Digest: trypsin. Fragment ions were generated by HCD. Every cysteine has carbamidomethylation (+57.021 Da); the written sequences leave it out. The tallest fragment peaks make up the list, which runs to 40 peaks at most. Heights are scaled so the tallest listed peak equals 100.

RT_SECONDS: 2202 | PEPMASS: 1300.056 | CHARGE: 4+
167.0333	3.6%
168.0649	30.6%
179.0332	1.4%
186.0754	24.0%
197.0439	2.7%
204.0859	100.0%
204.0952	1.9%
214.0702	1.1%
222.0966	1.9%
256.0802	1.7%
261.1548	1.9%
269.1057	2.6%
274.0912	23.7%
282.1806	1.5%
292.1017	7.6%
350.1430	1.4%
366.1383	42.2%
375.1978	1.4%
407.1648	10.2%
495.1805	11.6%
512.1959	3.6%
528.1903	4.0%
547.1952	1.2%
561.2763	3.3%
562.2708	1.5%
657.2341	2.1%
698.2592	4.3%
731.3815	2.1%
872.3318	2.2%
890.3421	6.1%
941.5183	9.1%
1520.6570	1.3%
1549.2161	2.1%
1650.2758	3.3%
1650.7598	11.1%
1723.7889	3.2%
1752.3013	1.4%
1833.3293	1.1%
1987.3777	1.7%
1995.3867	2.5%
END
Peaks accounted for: -
Suggested sequence: none found